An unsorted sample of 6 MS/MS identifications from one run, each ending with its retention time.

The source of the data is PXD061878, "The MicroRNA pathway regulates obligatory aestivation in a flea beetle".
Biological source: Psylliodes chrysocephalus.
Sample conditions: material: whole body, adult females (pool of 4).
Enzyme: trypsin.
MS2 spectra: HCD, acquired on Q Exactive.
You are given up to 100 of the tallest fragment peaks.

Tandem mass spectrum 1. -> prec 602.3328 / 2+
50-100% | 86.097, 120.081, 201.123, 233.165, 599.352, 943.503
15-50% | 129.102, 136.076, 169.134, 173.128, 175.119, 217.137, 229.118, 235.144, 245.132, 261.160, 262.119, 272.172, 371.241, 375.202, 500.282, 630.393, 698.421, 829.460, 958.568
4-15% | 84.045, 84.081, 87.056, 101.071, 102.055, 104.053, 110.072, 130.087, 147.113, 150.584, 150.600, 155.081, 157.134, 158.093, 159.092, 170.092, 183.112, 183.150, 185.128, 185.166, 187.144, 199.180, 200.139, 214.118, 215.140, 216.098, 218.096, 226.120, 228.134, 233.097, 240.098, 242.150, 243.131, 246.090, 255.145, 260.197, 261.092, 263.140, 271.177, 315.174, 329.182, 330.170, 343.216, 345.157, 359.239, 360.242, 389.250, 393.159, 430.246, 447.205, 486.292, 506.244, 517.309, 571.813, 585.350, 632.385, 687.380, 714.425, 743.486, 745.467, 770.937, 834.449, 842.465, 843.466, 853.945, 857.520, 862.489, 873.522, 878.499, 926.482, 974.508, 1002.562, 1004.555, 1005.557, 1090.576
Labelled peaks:
84.045 imm. E-H2O
86.097 imm. L/I
87.056 imm. N
102.055 imm. E
104.053 imm. M
120.081 imm. F
158.093 y1-NH3
175.119 y1
201.123 internal VE-CO
218.096 internal NM-CO
229.118 internal VE
233.165 a2
246.090 internal NM
255.145 y2-NH3
261.160 b2
262.119 internal FN
272.172 y2
345.157 internal NMV
371.241 y3
375.202 b3
393.159 internal FNM
500.282 y4
506.244 b4
599.352 y5
698.421 y6
829.460 y7
926.482 y8-NH3
943.503 y8
1090.576 y9
First choice: IFNMVVEVPR (prob. 99%)
Recorded at 54.9 min

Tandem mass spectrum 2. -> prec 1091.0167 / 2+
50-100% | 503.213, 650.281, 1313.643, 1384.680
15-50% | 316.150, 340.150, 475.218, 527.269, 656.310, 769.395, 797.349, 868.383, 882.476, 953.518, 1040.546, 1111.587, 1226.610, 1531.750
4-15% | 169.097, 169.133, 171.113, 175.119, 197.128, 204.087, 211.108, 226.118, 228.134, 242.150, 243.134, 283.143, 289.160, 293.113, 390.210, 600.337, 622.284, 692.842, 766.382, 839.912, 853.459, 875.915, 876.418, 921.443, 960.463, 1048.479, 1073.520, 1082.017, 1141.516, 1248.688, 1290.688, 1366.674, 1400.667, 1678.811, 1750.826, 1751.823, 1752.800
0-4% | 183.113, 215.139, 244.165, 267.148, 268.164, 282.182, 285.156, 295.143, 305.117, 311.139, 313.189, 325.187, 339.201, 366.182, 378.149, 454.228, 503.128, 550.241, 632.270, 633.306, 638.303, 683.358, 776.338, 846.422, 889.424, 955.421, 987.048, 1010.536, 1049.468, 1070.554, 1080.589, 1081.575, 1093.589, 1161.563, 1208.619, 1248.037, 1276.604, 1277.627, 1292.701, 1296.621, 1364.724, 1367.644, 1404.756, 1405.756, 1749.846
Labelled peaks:
175.119 y1
183.113 a2
211.108 b2
215.139 internal IE-CO
243.134 internal IE
267.148 internal FF-CO
283.143 internal YF-CO
289.160 y2
293.113 internal EY
295.143 internal FF
311.139 internal YF
340.150 b3
366.182 internal FFA
390.210 y3
475.218 a4
503.213 b4
527.269 y4
622.284 a5
632.270 b5-H2O
638.303 y5-H2O
650.281 b5
656.310 y5
692.842 y13²⁺
766.382 y14²⁺
769.395 y6
797.349 b6
839.912 y15²⁺
868.383 b7
882.476 y7
921.443 y16²⁺
953.518 y8
955.421 b8
1040.546 y9
1082.017 parent-H2O²⁺
1111.587 y10
1226.610 y11
1296.621 y12-NH3
1313.643 y12
1366.674 y13-H2O
1367.644 y13-NH3
1384.680 y13
1531.750 y14
1678.811 y15
First choice: [Gln->pyro-Glu]-QVEYFFASDASAIIEHTNR (prob. 99%)
Recorded at 79.3 min

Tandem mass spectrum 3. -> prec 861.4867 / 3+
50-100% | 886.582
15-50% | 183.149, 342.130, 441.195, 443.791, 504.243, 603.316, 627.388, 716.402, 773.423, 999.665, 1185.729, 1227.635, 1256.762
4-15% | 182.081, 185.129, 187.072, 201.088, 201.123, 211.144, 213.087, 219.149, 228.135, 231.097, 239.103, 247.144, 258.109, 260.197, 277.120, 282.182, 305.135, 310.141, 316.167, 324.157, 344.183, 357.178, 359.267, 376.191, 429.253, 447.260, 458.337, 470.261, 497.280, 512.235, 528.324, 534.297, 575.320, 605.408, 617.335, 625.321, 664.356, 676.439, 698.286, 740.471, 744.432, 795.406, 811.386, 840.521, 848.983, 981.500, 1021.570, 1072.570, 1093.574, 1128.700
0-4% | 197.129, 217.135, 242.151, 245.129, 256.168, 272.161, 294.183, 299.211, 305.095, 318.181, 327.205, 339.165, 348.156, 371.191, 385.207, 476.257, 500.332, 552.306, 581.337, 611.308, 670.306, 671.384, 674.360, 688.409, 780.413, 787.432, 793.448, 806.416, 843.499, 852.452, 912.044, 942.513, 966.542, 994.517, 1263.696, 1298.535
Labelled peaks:
183.149 internal LP-CO
185.129 internal IA
187.072 internal GE
201.088 internal EA
211.144 internal LP
213.087 internal PD
219.149 a2
228.135 internal AGV
247.144 b2
258.109 internal EAG
260.197 y2
277.120 internal FE
282.182 internal PIA
318.181 internal AFV
327.205 internal GVIG
342.130 internal PDE
348.156 internal FEA
357.178 internal EAGV
359.267 y3
371.191 internal AGEL
376.191 b3
429.253 internal PIAF
443.791 y8²⁺
458.337 y4
500.332 y9²⁺
504.243 b5
512.235 internal PDEVA
528.324 internal PIAFV
575.320 a6
603.316 b6
605.408 y5
627.388 internal PIAFVV
676.439 y6
688.409 a7
716.402 b7
773.423 b8
848.983 y16²⁺
886.582 y8
999.665 y9
1128.700 y10
1185.729 y11
1227.635 b12
1256.762 y12
First choice: VFEAGVIGLPDEVAGELPIAFVVLK (prob. 99%)
Recorded at 93.1 min

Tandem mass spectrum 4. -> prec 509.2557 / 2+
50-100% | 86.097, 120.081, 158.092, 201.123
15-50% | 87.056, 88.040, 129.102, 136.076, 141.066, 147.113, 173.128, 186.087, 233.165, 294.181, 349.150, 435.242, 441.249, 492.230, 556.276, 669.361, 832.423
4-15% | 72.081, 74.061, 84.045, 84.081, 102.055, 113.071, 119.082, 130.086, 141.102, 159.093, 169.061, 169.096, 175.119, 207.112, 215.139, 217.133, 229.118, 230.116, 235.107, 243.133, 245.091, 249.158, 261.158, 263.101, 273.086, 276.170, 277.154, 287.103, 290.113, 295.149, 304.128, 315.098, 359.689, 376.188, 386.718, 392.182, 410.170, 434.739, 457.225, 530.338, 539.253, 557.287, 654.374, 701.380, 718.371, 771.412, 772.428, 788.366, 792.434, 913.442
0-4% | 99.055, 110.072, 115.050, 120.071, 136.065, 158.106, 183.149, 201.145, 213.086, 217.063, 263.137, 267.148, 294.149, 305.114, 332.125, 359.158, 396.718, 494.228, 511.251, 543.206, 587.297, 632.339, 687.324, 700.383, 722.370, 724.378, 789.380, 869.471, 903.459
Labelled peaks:
84.081 imm. K-NH3
86.097 imm. L/I
87.056 a1
88.040 imm. D
120.081 imm. F
129.102 y1-H2O
130.086 y1-NH3
136.076 imm. Y
147.113 y1
158.092 a2
169.061 b2-NH3
186.087 b2
201.123 internal ID-CO
207.112 internal AY-CO
229.118 internal ID
235.107 internal AY
263.101 internal DF
276.170 y2-H2O
277.154 y2-NH3
294.181 y2
332.125 b3-NH3
349.150 b3
376.188 internal IDF
392.182 internal YID
410.170 internal DFF
441.249 y3
539.253 y4-NH3
556.276 y4
669.361 y5
832.423 y6
903.459 y7
First choice: NAYIDFFK (prob. 99%)
Recorded at 52.4 min

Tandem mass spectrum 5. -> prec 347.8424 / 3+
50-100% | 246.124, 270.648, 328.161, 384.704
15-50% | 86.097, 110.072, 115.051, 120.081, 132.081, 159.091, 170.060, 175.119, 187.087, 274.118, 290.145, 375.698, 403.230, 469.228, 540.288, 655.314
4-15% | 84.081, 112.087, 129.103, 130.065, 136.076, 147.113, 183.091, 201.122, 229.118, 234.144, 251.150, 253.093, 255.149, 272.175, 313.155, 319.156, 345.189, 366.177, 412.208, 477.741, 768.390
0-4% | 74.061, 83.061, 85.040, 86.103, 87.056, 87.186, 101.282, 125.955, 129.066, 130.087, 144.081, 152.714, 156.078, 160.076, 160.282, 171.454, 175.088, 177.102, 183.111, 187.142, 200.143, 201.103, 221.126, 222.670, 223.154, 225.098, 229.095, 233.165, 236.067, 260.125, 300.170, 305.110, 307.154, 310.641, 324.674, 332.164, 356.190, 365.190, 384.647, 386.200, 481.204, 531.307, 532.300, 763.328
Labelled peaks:
86.097 imm. L/I
110.072 imm. H
112.087 imm. R-NH3
159.091 imm. W
175.119 y1
201.122 internal LD-CO
223.154 internal HL-CO
225.098 internal DH-CO
229.118 internal LD
246.124 a2
251.150 internal HL
253.093 internal DH
270.648 y4²⁺
272.175 internal WL-CO
274.118 b2
290.145 y2
300.170 internal WL
319.156 y5-H2O²⁺
328.161 y5²⁺
366.177 internal LDH
375.698 y6-H2O²⁺
384.704 y6²⁺
386.200 y3-NH3
403.230 y3
469.228 y7-NH3²⁺
477.741 y7²⁺
481.204 internal DHLD
540.288 y4
655.314 y5
First choice: SWLDHLDR (prob. 99%)
Recorded at 33.7 min

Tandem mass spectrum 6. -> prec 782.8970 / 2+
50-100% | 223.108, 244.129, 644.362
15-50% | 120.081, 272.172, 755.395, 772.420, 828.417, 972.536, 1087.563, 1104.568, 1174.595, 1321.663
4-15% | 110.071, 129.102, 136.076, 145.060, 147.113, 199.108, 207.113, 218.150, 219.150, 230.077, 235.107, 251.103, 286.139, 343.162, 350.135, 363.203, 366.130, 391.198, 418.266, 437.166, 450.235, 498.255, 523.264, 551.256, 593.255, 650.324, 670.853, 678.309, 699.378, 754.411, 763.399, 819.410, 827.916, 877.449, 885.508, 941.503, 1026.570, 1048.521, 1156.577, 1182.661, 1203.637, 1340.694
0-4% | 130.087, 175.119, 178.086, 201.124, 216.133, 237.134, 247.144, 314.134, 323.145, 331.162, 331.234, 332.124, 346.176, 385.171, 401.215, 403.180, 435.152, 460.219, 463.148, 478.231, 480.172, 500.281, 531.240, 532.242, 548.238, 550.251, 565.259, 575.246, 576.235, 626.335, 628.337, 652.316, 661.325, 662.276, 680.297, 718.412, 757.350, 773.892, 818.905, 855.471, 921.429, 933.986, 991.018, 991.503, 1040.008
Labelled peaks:
120.081 imm. F
129.102 y1-H2O
130.087 y1-NH3
145.060 b2
147.113 y1
201.124 y2-NH3
207.113 internal FS-CO
216.133 a3
218.150 y2
219.150 internal VF-CO
235.107 internal FS
244.129 b3
247.144 internal VF
314.134 internal PES
331.234 y3
332.124 internal FSD-H2O
350.135 internal FSD
363.203 a4
391.198 b4
403.180 internal SDSL
418.266 y4
437.166 internal FSDS
450.235 a5
460.219 b5-H2O
478.231 b5
498.255 internal PESLA
565.259 a6
575.246 b6-H2O
593.255 b6
644.362 y6
662.276 b7-H2O
754.411 y7-H2O
755.395 y7-NH3
772.420 y7
773.892 parent-H2O²⁺
885.508 y8
921.429 b9
972.536 y9
1087.563 y10
1156.577 y11-H2O
1174.595 y11
1321.663 y12
First choice: SGVFSDSLQPESLAK (prob. 99%)
Likely also present: SYDNLVEGQHVYLEAQVEPR [z=3] - y1 175.119, b2 251.103, y2 272.172, b3 366.130, y3 401.215, b4 480.172, y4 500.281, y5 628.337, y6 699.378, y7 828.417, y8 941.503, y9 1104.568, y10 1203.637, y11 1340.694
Recorded at 47.1 min